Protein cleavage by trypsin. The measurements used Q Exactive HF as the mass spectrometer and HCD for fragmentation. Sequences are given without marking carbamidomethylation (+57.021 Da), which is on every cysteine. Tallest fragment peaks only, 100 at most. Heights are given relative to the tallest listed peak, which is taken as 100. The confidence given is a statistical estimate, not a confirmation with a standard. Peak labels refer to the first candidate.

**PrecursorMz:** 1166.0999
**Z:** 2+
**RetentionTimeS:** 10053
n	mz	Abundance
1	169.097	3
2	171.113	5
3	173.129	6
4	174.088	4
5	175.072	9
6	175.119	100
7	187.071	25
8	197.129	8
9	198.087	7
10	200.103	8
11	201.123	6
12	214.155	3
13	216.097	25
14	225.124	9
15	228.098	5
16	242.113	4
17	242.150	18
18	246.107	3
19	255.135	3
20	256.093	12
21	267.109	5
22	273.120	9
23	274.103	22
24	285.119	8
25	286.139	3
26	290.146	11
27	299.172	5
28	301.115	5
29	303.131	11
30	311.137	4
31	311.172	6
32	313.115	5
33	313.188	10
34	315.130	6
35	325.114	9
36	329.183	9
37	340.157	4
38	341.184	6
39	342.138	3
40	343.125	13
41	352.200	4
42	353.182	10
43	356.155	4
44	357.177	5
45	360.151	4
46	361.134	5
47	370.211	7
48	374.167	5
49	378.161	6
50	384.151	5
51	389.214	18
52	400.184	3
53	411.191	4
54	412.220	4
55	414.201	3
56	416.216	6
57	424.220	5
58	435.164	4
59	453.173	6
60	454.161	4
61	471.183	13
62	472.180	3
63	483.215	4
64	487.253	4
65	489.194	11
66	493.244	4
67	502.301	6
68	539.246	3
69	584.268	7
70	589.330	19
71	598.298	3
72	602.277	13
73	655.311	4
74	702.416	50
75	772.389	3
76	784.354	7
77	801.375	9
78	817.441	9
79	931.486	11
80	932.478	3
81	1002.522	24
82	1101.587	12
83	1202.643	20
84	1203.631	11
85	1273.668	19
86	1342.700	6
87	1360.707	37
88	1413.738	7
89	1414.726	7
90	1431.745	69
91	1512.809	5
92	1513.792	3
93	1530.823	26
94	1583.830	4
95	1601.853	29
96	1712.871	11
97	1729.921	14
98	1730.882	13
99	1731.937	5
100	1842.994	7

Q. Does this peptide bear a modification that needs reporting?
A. The answer is no.

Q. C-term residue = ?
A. R = arginine.

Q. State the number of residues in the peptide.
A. The peptide is 23 residues long.

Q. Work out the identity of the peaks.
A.
internal AV: 171.113
internal TV-CO: 173.129
internal SS: 175.072
y1: 175.119
b2: 187.071
internal SQ-H2O: 198.087
internal QA: 200.103
internal TV: 201.123
internal QL-CO: 214.155
internal SQ: 216.097
internal QL: 242.150
a3: 246.107
b3-H2O: 256.093
y2-NH3: 273.120
b3: 274.103
internal SSQ-H2O: 285.119
y2: 290.146
internal QAV: 299.172
internal AND: 301.115
internal SSQ: 303.131
internal SQL-H2O: 311.172
internal LQA: 313.188
internal SQL: 329.183
b4-H2O: 343.125
b4: 361.134
internal QLQ: 370.211
internal ASSQ: 374.167
y3: 389.214
internal VAND: 400.184
internal ANDI: 414.201
internal SSQL: 416.216
b5-H2O: 471.183
b5: 489.194
y4: 502.301
b6-H2O: 584.268
y5: 589.330
b6: 602.277
y6: 702.416
b8-NH3: 784.354
b8: 801.375
y7: 817.441
y8: 931.486
y9: 1002.522
y10: 1101.587
y11: 1202.643
y12: 1273.668
y13-H2O: 1342.700
y13: 1360.707
y14-H2O: 1413.738
y14-NH3: 1414.726
y14: 1431.745
y15-H2O: 1512.809
y15-NH3: 1513.792
y15: 1530.823
y16-H2O: 1583.830
y16: 1601.853
y17-NH3: 1712.871
y17: 1729.921
y18: 1842.994

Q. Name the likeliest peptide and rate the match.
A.
  DASSQLQAVASATVANDISIVDR (confidence 0.99)

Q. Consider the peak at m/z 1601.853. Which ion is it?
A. The signal at m/z 1601.853 is annotated y16: the last 16 residues (AVASATVANDISIVDR), charge 1+.